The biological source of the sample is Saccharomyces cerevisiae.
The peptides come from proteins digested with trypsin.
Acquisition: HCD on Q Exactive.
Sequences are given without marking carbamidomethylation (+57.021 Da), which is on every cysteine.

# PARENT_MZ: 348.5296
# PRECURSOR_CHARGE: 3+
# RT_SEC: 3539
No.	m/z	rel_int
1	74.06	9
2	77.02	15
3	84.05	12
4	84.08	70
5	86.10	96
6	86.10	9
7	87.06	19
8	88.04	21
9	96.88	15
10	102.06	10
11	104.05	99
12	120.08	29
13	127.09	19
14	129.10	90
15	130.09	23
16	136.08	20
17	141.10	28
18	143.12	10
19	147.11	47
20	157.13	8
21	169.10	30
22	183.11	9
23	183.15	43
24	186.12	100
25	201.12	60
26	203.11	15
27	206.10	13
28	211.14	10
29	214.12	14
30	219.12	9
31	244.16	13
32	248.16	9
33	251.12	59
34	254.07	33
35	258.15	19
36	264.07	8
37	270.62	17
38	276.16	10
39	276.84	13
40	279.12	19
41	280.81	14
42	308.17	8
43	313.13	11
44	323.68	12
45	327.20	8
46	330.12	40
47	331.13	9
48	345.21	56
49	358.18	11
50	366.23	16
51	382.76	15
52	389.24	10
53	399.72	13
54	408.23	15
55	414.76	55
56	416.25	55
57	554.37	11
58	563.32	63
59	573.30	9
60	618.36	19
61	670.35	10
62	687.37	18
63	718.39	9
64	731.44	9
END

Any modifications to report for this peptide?
No.

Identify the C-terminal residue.
K = lysine.

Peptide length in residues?
It contains 9 residues.

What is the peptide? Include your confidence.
{"DLKPSNLEK": "99%"}

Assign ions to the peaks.
  147.11 y1
  74.06 y1 2+
  276.16 y2
  389.24 y3
  687.37 y6
  408.23 y7 2+
  129.10 y1-H2O
  130.09 y1-NH3
  258.15 y2-H2O
  670.35 y6-NH3
  399.72 y7-NH3 2+
  88.04 a1
  201.12 a2
  84.05 immonium E-H2O
  84.08 immonium K-NH3
  86.10 immonium L/I
  87.06 immonium N
  102.06 immonium E

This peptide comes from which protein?
Nucleoporin NUP188 (NUP188, P52593), residues 867 to 875.

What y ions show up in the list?
y1, y2, y3, y6 and y7.

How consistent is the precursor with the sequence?
Theoretical m/z 348.5292; mass error +1.0 ppm.